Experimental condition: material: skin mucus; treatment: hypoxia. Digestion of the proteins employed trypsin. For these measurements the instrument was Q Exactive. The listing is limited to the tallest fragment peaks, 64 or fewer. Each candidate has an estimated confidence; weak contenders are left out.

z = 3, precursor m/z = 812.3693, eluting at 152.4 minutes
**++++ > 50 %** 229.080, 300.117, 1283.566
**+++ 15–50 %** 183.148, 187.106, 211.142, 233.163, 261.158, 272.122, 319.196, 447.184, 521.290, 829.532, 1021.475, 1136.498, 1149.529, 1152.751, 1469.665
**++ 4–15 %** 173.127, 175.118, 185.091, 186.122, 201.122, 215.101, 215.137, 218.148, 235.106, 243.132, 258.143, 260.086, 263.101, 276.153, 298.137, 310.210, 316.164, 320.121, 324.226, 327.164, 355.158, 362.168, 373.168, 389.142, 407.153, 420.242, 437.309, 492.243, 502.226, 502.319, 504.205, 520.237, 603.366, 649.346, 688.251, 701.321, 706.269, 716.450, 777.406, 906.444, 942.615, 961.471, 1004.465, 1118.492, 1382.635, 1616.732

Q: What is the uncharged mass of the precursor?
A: 2434.086 Da, obtained as 3 × (m/z − 1.00728).

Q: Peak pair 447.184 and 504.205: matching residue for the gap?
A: A gap of 57.021 fits glycine (G), residue mass 57.021.

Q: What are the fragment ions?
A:
218.15 → y2
319.20 → y3
420.24 → y4
521.29 → y5
649.35 → y6
777.41 → y7
906.44 → y8
1021.48 → y9
1136.50 → y10
1283.57 → y11
1382.64 → y12
1469.67 → y13
1616.73 → y14
229.08 → b2
300.12 → b3
447.18 → b4
504.21 → b5
706.27 → b7
201.12 → y2-NH3
1118.49 → y10-H2O
688.25 → b7-H2O
272.12 → a3
187.11 → internal SV
235.11 → internal FS
260.09 → internal GDS
263.10 → internal FD
320.12 → internal FGD
362.17 → internal VFD
373.17 → internal GDSL
407.15 → internal FGDS

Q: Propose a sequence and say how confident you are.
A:
  (ac)-ADAFGDSLFSVFDDEQQTTTAK - 0.99
Probable second peptide in the scan: FLESVEGNQNYPLLLLTLLEK (3+, m/z 811.78): b2 261.16, y2 276.15, y4 502.32, y5 603.37, y6 716.45, y7 829.53, y8 942.62, b9 1004.47, y10 1152.75